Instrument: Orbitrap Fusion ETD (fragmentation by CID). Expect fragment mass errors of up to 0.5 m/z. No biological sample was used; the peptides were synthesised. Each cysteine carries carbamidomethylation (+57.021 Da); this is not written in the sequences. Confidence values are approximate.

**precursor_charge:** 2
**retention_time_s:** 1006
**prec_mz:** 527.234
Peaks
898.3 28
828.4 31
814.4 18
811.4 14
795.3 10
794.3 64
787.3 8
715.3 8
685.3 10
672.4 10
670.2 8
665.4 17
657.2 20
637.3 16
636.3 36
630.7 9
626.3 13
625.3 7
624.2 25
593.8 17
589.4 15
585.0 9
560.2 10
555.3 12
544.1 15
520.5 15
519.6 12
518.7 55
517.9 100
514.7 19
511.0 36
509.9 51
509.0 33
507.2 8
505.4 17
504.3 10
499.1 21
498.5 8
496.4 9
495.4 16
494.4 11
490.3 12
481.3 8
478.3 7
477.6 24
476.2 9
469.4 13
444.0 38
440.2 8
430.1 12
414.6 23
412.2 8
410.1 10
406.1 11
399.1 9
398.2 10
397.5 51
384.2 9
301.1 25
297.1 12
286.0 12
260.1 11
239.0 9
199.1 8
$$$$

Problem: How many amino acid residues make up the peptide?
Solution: A total of 8 residues.

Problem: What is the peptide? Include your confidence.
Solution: VCHLCVEH, probability 0.99

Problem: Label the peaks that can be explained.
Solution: 517.9 = parent-18^2+; 794.3 = y6; 397.5 = y6^2+; 898.3 = b7; 477.6 = y7^2+; 657.2 = y5; 544.1 = y4; 260.1 = b2; 795.3 = y6 isotope; 384.2 = y3; 670.2 = b5

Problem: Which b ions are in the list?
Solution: b2, b5 and b7.

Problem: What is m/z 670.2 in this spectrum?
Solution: For m/z 670.2, the assignment is b5: the first 5 residues (VCHLC), charge 1+.